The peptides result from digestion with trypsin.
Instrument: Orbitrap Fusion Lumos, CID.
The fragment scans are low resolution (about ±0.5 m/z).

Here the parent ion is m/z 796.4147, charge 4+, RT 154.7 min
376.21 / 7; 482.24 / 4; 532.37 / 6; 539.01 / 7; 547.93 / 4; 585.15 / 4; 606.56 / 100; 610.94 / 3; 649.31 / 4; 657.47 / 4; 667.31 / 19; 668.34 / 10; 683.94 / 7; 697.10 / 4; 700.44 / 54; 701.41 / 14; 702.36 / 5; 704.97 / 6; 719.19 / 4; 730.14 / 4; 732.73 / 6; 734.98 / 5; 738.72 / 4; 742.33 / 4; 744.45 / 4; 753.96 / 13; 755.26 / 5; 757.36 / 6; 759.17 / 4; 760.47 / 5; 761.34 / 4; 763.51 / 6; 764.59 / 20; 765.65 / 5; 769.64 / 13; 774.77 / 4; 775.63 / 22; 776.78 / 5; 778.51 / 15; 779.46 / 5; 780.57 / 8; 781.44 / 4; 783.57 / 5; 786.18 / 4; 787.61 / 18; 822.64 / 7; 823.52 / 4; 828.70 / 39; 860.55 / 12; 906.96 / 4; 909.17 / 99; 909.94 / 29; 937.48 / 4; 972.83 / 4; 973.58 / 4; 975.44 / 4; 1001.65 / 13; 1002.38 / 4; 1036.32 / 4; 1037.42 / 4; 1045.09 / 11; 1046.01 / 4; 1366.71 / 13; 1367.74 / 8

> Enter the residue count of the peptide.
It has 24 residues.

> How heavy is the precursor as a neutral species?
Applying (m/z − 1.00728) × 4 yields 3181.630 Da.

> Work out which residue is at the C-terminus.
The residue is lysine (K).

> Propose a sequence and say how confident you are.
(+229.16)-LQTQPPSLSGQPPM(+15.99)YSGTLDC(+57.02)FRK(+229.16) - almost certain, 99%

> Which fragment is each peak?
  376.21 y1+
  532.37 y2+
  606.56 y13+++
  700.44 b4+
  701.41 b4+ 13C
  780.57 b5-NH3+ or b13++
  828.70 y20+++
  860.55 y12++
  909.17 y13++
  937.48 y5-NH3+
  1001.65 y15++
  1045.09 y16++
  1366.71 b11+
  1367.74 b11+ 13C